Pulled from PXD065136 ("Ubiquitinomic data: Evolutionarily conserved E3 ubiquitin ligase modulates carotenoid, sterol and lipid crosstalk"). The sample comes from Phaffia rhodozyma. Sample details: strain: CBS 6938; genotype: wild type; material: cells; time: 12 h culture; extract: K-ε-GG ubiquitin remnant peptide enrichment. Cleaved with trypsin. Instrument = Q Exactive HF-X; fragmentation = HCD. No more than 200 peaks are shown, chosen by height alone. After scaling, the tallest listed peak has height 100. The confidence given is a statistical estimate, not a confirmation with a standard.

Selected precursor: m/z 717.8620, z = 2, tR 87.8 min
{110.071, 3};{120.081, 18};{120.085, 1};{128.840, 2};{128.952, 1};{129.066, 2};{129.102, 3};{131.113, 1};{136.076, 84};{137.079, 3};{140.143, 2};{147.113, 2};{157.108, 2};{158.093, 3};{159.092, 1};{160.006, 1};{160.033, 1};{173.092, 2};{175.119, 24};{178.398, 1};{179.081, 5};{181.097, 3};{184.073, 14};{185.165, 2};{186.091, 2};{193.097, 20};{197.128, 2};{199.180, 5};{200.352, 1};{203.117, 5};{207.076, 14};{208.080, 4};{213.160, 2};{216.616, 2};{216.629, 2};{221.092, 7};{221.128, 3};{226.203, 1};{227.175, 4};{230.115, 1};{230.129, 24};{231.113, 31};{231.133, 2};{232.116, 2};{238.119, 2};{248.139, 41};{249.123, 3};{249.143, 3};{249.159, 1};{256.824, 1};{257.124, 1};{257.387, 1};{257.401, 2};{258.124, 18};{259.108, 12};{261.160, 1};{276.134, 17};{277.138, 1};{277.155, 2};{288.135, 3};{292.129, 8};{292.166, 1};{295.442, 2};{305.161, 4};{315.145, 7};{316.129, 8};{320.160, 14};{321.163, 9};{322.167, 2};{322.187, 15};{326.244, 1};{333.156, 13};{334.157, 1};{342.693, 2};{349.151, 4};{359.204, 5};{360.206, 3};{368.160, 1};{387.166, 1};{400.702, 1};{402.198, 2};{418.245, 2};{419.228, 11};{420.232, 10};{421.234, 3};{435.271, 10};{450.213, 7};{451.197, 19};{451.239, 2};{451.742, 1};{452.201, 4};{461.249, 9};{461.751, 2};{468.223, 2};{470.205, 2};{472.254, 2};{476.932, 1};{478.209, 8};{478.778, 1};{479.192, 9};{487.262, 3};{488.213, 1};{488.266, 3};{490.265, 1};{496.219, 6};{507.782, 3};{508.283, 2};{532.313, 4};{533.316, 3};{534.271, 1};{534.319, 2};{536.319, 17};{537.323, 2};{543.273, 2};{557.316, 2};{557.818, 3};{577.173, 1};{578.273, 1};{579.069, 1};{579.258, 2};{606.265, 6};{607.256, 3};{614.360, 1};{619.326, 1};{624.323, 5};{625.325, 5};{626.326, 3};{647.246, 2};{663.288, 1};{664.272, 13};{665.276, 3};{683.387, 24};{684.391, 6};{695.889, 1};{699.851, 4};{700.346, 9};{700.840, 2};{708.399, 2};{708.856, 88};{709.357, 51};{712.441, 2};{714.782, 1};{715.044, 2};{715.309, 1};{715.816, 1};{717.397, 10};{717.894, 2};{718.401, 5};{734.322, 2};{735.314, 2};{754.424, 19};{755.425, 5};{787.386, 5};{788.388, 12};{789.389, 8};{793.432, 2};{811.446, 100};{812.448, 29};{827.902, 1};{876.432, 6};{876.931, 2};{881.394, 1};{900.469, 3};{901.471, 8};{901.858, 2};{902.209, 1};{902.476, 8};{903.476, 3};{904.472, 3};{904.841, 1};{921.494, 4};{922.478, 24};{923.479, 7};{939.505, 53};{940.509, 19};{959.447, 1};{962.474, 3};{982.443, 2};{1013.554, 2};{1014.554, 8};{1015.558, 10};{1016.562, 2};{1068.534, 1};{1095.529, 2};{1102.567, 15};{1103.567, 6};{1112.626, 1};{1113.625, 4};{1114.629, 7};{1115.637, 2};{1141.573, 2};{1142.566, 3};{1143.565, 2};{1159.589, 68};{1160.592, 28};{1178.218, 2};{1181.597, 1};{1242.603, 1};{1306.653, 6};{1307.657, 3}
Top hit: QFGYQGAFTLFR, probability 99%
Modified residues: none
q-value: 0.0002
Matched peaks:
- y1, 175.119
- y2, 322.187
- y3, 435.271
- y4, 536.319
- y5, 683.387
- y6, 754.424
- y7, 811.446
- y8, 939.505
- y9, 1102.567
- y10, 1159.589
- y11, 1306.653
- b2, 276.134
- b3, 333.156
- b4, 496.219
- y1-H2O, 157.108
- y1-NH3, 158.093
- y3-NH3, 418.245
- y7-H2O, 793.432
- y8-H2O, 921.494
- y8-NH3, 922.478
- y8-H2O++, 461.249
- y9-NH3++, 543.273
- y10-H2O, 1141.573
- y10-NH3, 1142.566
- b2-H2O, 258.124
- b2-NH3, 259.108
- b3-H2O, 315.145
- b3-NH3, 316.129
- b4-H2O, 478.209
- b4-NH3, 479.192
- b5-H2O, 606.265
- b5-NH3, 607.256
- b6-H2O, 663.288
- b6-NH3, 664.272
- b7-H2O, 734.322
- b7-NH3, 735.314
- b8-H2O, 881.394
- b9-H2O, 982.443
- b10-H2O, 1095.529
- b11-H2O, 1242.603
- a2, 248.139
- a3, 305.161
- a4, 468.223
- precursor-H2O++, 708.856
- int(GA), 129.066
- int(GY-CO), 193.097
- int(GY), 221.092
- int(FT-CO), 221.128
- int(FT-H2O), 231.113
- int(FT), 249.123
- int(QGA), 257.124
- int(LF), 261.160
- int(YQ), 292.129
- int(AFT), 320.160
- int(GYQ), 349.151
- int(FGY), 368.160
- Imm-F, 120.081
- Imm-Y, 136.076
- Imm-Y iso1, 137.079
- int(FT-H2O) iso1, 232.116
- a2 iso1, 249.143
- b2 iso1, 277.138
- b3 iso1, 334.157
- y8-H2O++ iso1, 461.751
- y4 iso1, 537.323
- b6-NH3 iso1, 665.276
- y5 iso1, 684.391
- precursor-H2O++ iso1, 709.357
- y6 iso1, 755.425
- y7 iso1, 812.448
- y8-NH3 iso1, 923.479
- y8 iso1, 940.509
- y9 iso1, 1103.567
- y10-NH3 iso1, 1143.565
- y10 iso1, 1160.592
- y11 iso1, 1307.657